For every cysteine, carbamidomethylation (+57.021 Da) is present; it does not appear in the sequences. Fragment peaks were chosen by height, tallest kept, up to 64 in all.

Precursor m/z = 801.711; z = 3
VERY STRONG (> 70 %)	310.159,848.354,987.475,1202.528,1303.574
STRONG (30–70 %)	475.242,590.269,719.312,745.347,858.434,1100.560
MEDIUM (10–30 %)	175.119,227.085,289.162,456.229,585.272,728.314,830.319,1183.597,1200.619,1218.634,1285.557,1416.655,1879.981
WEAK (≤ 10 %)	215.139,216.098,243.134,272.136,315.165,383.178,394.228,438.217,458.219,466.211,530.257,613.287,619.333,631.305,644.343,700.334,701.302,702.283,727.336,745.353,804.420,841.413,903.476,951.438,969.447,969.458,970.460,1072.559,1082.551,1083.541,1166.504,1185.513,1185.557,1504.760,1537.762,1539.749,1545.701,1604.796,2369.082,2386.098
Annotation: {"y1 +R": 175.119, "y2 +N": 289.162, "y3 +W": 475.242, "y4 +D": 590.269, "y5 +E": 719.312, "y6 +E": 848.354, "y7 +K[+226.0776]": 1202.528, "y8 +T": 1303.574, "y9 +I": 1416.655, "y10 +E": 1545.701, "b3 +KGE": 315.165, "b5 +SQ": 530.257, "b6 +T": 631.305, "b7 +N": 745.347, "b8 +I": 858.434, "b9 +E": 987.475, "b10 +I": 1100.560, "y2-17": 272.136, "y3-17": 458.219, "y5-18": 701.302, "y5-17": 702.283, "y8-18": 1285.557, "b7-18": 727.336, "b7-17": 728.314, "b8-17": 841.413, "b9-18": 969.458, "b10-18": 1082.551, "b10-17": 1083.541, "b11-18": 1183.597, "b12-18": 1537.762, "a10": 1072.559, "IT internal": 215.139, "SQ internal": 216.098, "IE internal": 243.134, "TK[+226.0776]-18 internal": 438.217, "TK[+226.0776] internal": 456.229, "TK[+226.0776]E internal": 585.272}
Best candidate: KGESQTNIEITK[+226.0776]EEDWNR - 90%
Molecular formula: C101H159N29O37S | Theoretical neutral mass: 2402.1172 Da | Matched intensity: 75% | Backbone bonds with an ion: 14 of 17 | From protein: T-complex protein 1 subunit gamma (SMACR_02519, A0A8S8ZL63) | Protein positions: 249-266 | Taxon: Sordaria macrospora | Stretches of unproven order: K1-E3, S4-Q5

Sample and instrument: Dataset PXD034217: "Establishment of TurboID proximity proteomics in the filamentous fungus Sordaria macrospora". The sample was obtained from Sordaria macrospora. Conditions of this sample: material: mycelium; medium: Sordaria Westergaard's medium with 50 nM biotin and 40 mg/L arginine; time: 4 days growth; treatment: biotin boost 10 µM, 30 min; extract: biotin affinity purification (Strep-Tactin). The proteins were cleaved with trypsin. Instrument of acquisition: Q Exactive HF. These are deconvoluted peaks, so an ion of higher charge, the precursor included, can appear at its 1+ m/z.